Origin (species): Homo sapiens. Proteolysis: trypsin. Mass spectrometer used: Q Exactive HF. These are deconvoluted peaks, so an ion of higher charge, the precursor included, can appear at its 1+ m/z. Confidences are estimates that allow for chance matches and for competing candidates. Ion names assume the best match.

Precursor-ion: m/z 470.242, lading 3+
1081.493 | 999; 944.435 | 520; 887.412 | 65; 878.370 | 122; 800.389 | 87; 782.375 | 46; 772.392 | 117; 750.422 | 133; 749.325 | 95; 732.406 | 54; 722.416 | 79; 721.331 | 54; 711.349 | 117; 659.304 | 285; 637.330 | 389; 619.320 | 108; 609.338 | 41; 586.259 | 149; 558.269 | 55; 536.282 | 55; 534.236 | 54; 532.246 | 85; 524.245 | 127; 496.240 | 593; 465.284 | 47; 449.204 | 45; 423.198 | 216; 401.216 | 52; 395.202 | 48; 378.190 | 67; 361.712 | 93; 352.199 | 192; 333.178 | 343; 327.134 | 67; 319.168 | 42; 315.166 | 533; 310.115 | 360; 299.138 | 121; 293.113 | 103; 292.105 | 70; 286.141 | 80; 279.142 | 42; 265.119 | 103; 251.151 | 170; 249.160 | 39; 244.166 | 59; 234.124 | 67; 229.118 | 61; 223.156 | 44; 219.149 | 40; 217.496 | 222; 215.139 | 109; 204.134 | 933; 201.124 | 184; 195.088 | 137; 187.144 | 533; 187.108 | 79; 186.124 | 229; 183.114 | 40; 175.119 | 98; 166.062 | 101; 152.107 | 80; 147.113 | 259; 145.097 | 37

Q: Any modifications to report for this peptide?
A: No reportable modification.

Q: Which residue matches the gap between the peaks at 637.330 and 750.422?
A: A residue mass of 113.084, that of leucine or isoleucine (L/I), matches the observed gap of 113.092.

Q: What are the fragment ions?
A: {"y1": 147.113, "y2": 204.134, "y3": 333.178, "y4": 496.240, "y5": 659.304, "y6": 772.392, "y7": 887.412, "y8": 944.435, "y9": 1081.493, "b2": 215.139, "b4": 465.284, "b6": 637.330, "b6(2+)": 319.168, "b7": 750.422, "y2-H2O": 186.124, "y2-NH3": 187.108, "y3-H2O": 315.166, "y9-H2O(2+)": 532.246, "b6-H2O": 619.320, "b7-H2O": 732.406, "a2": 187.144, "a6": 609.338, "a7": 722.416, "internal HG": 195.088, "internal DL-CO": 201.124, "internal IH-CO": 223.156, "internal DL": 229.118, "internal IH": 251.151, "internal YE-CO": 265.119, "internal GDL": 286.141, "internal YE": 293.113, "internal YY-CO": 299.138, "internal HGD": 310.115, "internal YY": 327.134, "internal TIH": 352.199, "internal IHGD": 423.198, "internal GDLY": 449.204}

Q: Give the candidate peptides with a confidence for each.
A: {"LTIHGDLYYEGK": "99%"}